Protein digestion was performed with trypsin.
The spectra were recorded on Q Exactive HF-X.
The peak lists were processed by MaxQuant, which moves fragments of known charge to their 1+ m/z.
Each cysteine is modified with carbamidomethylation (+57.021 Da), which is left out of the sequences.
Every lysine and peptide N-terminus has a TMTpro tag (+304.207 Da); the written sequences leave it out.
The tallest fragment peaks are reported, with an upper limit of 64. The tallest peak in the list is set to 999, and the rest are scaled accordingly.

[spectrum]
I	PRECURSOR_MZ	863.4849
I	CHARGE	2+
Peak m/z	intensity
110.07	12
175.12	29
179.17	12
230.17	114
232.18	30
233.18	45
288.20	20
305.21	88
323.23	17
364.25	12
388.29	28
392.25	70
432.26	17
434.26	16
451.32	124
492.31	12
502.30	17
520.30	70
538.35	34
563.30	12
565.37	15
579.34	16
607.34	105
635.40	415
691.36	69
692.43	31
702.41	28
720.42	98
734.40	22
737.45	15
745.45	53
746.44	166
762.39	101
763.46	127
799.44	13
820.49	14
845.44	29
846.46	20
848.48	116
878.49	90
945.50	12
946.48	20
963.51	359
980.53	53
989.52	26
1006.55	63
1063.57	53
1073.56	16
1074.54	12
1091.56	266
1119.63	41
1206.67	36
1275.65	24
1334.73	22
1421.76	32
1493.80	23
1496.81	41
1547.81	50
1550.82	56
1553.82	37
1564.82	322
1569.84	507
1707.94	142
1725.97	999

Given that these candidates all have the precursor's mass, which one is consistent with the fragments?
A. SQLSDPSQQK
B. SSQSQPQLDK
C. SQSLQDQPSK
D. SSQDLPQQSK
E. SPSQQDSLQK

(C)
Per candidate, the matched b and y ions number 8 for A, 6 for B, 17 for C, 7 for D and 4 for E.

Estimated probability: 0.99
Ions assigned:
305.21 whole tag
364.25 a1
392.25 b1
451.32 y1
492.31 a2
502.30 b2-H2O
520.30 b2
538.35 y2
579.34 a3
607.34 b3
635.40 y3
692.43 a4
702.41 b4-H2O
720.42 b4
745.45 y4-H2O
746.44 y4-NH3
763.46 y4
820.49 a5
848.48 b5
878.49 y5
945.50 b6-H2O
946.48 b6-NH3
963.51 b6
989.52 y6-NH3
1006.55 y6
1063.57 a7
1073.56 b7-H2O
1074.54 b7-NH3
1091.56 b7
1119.63 y7
1206.67 y8
1275.65 b9
1334.73 y9
1725.97 prec